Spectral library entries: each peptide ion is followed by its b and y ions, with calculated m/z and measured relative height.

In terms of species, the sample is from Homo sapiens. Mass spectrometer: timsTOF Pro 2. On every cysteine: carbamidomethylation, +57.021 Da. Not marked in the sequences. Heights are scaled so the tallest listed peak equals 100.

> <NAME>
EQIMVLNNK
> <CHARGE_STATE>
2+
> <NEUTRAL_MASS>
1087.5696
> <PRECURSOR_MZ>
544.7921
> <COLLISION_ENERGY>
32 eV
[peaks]
261.156 ... 10% y2 | 375.199 ... 33% y3 | 488.283 ... 35% y4 | 587.351 ... 35% y5 |
601.301 ... 26% b5 | 718.392 ... 100% y6 | 831.476 ... 63% y7 | 942.471 ... 14% b8

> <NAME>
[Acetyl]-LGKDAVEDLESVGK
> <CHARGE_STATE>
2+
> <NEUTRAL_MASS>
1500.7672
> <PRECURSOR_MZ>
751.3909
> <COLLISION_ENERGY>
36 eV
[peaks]
341.218 ... 75% b3 | 390.235 ... 37% y4 | 456.245 ... 27% b4 | 519.277 ... 44% y5 |
527.282 ... 66% b5 | 626.351 ... 37% b6 | 632.361 ... 34% y6 | 747.388 ... 25% y7 |
755.393 ... 26% b7 | 870.420 ... 29% b8 | 876.431 ... 80% y8 | 975.499 ... 56% y9 |
983.504 ... 30% b9 | 1046.536 ... 100% y10 | 1112.547 ... 35% b10 | 1161.563 ... 42% y11

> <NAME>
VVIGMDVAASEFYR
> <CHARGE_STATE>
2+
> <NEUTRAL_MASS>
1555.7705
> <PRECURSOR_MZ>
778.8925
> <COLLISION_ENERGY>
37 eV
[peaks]
312.228 ... 12% b3 | 338.182 ... 13% y2 | 369.250 ... 11% b4 | 485.251 ... 19% y3 |
500.290 ... 9% b5 | 614.293 ... 19% y4 | 615.317 ... 19% b6 | 701.325 ... 59% y5 |
714.385 ... 20% b7 | 772.362 ... 60% y6 | 785.423 ... 34% b8 | 843.400 ... 100% y7 |
856.460 ... 7% b9 | 942.468 ... 32% y8 | 943.492 ... 9% b10 | 1057.495 ... 57% y9 |
1072.534 ... 2% b11 | 1188.535 ... 16% y10 | 1219.603 ... 15% b12 | 1245.557 ... 23% y11 |
1358.641 ... 13% y12 | 1457.709 ... 10% y13

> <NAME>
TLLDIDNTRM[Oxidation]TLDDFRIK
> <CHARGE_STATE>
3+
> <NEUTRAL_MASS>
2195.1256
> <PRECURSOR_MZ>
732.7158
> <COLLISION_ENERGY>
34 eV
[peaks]
215.139 ... 3% b2 | 328.223 ... 7% b3 | 416.298 ... 12% y3 | 443.250 ... 7% b4 |
453.756 ... 7% y7++ | 521.780 ... 10% b9++ | 556.334 ... 6% b5 | 563.366 ... 30% y4 |
577.797 ... 16% y9++ | 595.298 ... 10% b10++ | 655.848 ... 8% y10++ | 671.361 ... 10% b6 |
678.393 ... 11% y5 | 706.372 ... 18% y11++ | 759.877 ... 4% b13++ | 763.393 ... 7% y12++ |
785.404 ... 8% b7 | 793.420 ... 17% y6 | 820.907 ... 11% y13++ | 877.449 ... 24% y14++ |
906.504 ... 8% y7 | 934.962 ... 71% y15++ | 991.504 ... 100% y16++ | 1007.552 ... 3% y8 |
1025.517 ... 4% b17++ | 1042.553 ... 7% b9 | 1048.046 ... 8% y17++ | 1154.587 ... 4% y9 |
1189.588 ... 1% b10 | 1518.747 ... 1% b13

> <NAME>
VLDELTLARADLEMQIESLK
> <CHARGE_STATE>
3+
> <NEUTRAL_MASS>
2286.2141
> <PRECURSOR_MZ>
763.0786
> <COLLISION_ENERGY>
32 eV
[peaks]
328.187 ... 20% b3 | 347.229 ... 25% y3 | 424.731 ... 30% y7++ | 457.229 ... 26% b4 |
476.271 ... 37% y4 | 489.252 ... 29% y8++ | 545.794 ... 22% y9++ | 570.313 ... 40% b5 |
589.356 ... 41% y5 | 599.327 ... 31% b11++ | 671.361 ... 8% b6 | 717.414 ... 14% y6 |
720.391 ... 42% b13++ | 752.395 ... 28% y13++ | 808.937 ... 43% y14++ | 848.455 ... 10% y7 |
855.482 ... 38% b8 | 859.461 ... 69% y15++ | 906.482 ... 26% b16++ | 916.003 ... 25% y16++ |
977.497 ... 10% y8 | 980.525 ... 28% y17++ | 1011.583 ... 10% b9 | 1038.038 ... 100% y18++ |
1082.620 ... 36% b10 | 1090.581 ... 14% y9 | 1094.580 ... 33% y19++ | 1197.647 ... 4% b11 |
1205.608 ... 14% y10 | 1276.645 ... 16% y11 | 1570.815 ... 4% b14

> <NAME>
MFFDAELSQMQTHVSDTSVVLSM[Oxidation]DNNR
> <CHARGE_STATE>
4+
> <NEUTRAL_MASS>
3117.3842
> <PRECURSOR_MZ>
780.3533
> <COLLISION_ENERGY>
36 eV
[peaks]
333.137 ... 51% y5++ | 403.205 ... 44% y3 | 482.729 ... 53% y8++ | 518.232 ... 47% y4 |
612.249 ... 36% b5 | 665.267 ... 51% y5 | 727.333 ... 23% y13++ | 741.291 ... 40% b6 |
752.299 ... 54% y6 | 783.839 ... 20% b13++ | 854.375 ... 7% b7 | 865.383 ... 54% y7 |
895.921 ... 34% y16++ | 964.452 ... 18% y8 | 984.927 ... 41% b17++ | 1028.443 ... 100% b18++ |
1069.466 ... 31% b9 | 1077.977 ... 51% b19++ | 1127.511 ... 28% b20++ | 1133.015 ... 31% y20++ |
1189.557 ... 37% y21++

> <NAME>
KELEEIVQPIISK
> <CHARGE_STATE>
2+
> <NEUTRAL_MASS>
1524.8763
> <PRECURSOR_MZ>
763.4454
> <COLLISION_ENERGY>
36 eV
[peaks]
500.271 ... 30% b4 | 557.366 ... 86% y5 | 629.314 ... 34% b5 | 685.424 ... 32% y6 |
742.398 ... 100% b6 | 784.493 ... 75% y7 | 841.467 ... 26% b7 | 897.577 ... 31% y8 |
969.525 ... 43% b8 | 1026.619 ... 12% y9 | 1155.662 ... 53% y10 | 1179.662 ... 30% b10 |
1268.746 ... 42% y11

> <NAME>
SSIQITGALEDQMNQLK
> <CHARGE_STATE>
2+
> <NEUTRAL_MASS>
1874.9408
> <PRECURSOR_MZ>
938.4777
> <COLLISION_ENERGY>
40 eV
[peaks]
288.155 ... 45% b3 | 388.255 ... 61% y3 | 416.214 ... 100% b4 | 502.298 ... 18% y4 |
529.298 ... 50% b5 | 630.346 ... 87% b6 | 633.339 ... 62% y5 | 687.367 ... 43% b7 |
758.404 ... 41% b8 | 761.397 ... 84% y6 | 871.488 ... 54% b9 | 876.424 ... 55% y7 |
1000.531 ... 58% b10 | 1005.467 ... 49% y8 | 1115.558 ... 43% b11 | 1118.551 ... 87% y9 |
1189.588 ... 8% y10 | 1243.616 ... 21% b12 | 1246.610 ... 51% y11 | 1347.657 ... 78% y12 |
1374.657 ... 52% b13 | 1460.741 ... 36% y13 | 1588.800 ... 43% y14

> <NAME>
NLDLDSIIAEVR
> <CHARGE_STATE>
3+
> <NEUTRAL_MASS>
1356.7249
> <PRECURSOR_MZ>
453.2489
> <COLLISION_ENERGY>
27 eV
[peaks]
274.187 ... 35% y2 | 343.161 ... 9% b3 | 403.230 ... 50% y3 | 474.267 ... 100% y4 |
587.351 ... 63% y5 | 658.304 ... 8% b6 | 700.435 ... 59% y6 | 787.467 ... 40% y7 |
902.494 ... 65% y8

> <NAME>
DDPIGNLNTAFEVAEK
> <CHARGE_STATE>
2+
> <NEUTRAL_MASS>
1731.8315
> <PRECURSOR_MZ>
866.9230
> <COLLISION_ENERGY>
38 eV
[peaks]
328.114 ... 75% b3 | 347.193 ... 64% y3 | 441.198 ... 100% b4 | 446.261 ... 28% y4 |
498.219 ... 69% b5 | 575.304 ... 39% y5 | 612.262 ... 35% b6 | 722.372 ... 34% y6 |
725.346 ... 74% b7 | 793.409 ... 22% y7 | 839.389 ... 21% b8 | 894.457 ... 16% y8 |
940.437 ... 16% b9 | 1008.500 ... 60% y9 | 1011.474 ... 15% b10 | 1121.584 ... 32% y10 |
1158.543 ... 19% b11 | 1235.627 ... 27% y11 | 1287.585 ... 11% b12 | 1292.648 ... 29% y12 |
1386.654 ... 17% b13 | 1405.732 ... 30% y13

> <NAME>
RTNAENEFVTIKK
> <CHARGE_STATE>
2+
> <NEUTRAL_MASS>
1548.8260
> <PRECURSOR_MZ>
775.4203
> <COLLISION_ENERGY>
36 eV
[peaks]
489.340 ... 100% y4 | 588.408 ... 7% y5 | 686.322 ... 41% b6 | 815.364 ... 34% b7 |
962.433 ... 53% b8 | 1061.501 ... 64% b9 | 1162.549 ... 49% b10 | 1275.633 ... 77% b11 |
1403.728 ... 29% b12

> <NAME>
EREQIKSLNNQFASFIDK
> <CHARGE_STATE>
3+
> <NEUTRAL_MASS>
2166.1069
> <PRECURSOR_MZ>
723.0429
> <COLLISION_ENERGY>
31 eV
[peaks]
375.224 ... 47% y3 | 436.235 ... 65% b7++ | 522.292 ... 52% y4 | 543.252 ... 31% b4 |
606.820 ... 58% b10++ | 609.324 ... 58% y5 | 656.336 ... 55% b5 | 670.849 ... 34% b11++ |
680.361 ... 81% y6 | 692.349 ... 100% y12++ | 744.384 ... 76% b12++ | 784.431 ... 50% b6 |
823.418 ... 60% b14++ | 827.430 ... 60% y7 | 896.952 ... 60% b15++ | 953.495 ... 65% b16++ |
955.488 ... 50% y8 | 984.547 ... 38% b8 | 1011.008 ... 8% b17++ | 1069.531 ... 26% y9 |
1098.590 ... 40% b9 | 1296.658 ... 25% y11

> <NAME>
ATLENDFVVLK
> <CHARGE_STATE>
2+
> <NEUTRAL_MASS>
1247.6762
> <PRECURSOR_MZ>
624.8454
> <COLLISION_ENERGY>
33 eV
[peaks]
260.197 ... 6% y2 | 286.176 ... 5% b3 | 359.265 ... 4% y3 | 415.219 ... 2% b4 |
458.334 ... 19% y4 | 529.262 ... 6% b5 | 605.402 ... 12% y5 | 644.289 ... 5% b6 |
720.429 ... 19% y6 | 791.357 ... 7% b7 | 834.472 ... 100% y7 | 890.425 ... 5% b8 |
963.515 ... 69% y8 | 989.494 ... 5% b9 | 1076.599 ... 22% y9 | 1102.578 ... 4% b10 |
1177.646 ... 5% y10

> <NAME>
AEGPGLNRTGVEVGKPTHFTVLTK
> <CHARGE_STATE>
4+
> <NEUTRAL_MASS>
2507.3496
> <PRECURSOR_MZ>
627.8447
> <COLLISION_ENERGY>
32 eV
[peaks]
361.245 ... 73% y3 | 522.298 ... 32% y9++ | 525.267 ... 44% b6 | 561.361 ... 78% y5 |
664.390 ... 30% y12++ | 669.344 ... 77% b14++ | 708.429 ... 32% y6 | 728.912 ... 55% y13++ |
845.488 ... 68% y7 | 896.458 ... 65% b9 | 935.531 ... 12% y17++ | 946.536 ... 38% y8 |
953.480 ... 11% b10 | 1043.588 ... 98% y9 | 1077.605 ... 100% y20++ | 1154.642 ... 11% y22++ |
1228.705 ... 36% y11